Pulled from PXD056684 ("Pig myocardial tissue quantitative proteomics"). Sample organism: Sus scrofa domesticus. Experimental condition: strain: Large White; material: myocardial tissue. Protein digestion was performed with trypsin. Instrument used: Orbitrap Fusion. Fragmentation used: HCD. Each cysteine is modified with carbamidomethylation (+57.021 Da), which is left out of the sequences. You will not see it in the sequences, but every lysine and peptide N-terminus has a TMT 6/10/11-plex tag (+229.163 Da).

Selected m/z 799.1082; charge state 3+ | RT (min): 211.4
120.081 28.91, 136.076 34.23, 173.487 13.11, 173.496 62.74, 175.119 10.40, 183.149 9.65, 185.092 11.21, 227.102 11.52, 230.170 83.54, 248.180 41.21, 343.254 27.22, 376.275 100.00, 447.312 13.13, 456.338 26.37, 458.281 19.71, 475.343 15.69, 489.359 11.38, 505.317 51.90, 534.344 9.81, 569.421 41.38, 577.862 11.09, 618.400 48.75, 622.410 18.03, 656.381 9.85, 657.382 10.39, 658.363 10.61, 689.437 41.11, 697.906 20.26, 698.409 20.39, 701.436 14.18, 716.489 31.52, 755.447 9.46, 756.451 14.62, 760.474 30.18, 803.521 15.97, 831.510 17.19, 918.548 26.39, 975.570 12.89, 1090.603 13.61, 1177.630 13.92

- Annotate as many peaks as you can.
  120.08  imm F
230.17  cleaved tag
343.25  b1
376.28  y1
456.34  b2
505.32  y2
569.42  b3
618.40  y3
689.44  y4
716.49  b4
760.47  y5
803.52  b5
831.51  y6
918.55  b6
975.57  b7
1090.60  b8
1177.63  b9

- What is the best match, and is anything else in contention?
  LLLFSDGN(deam)SQGTTAAAIEK
ID confidence: very high, 99%

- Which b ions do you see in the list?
  b1, b2, b3, b4, b5, b6, b7, b8 and b9.

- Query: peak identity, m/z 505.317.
  The peak at m/z 505.317 comes from y2, that is, the last 2 residues (EK), charge 1+.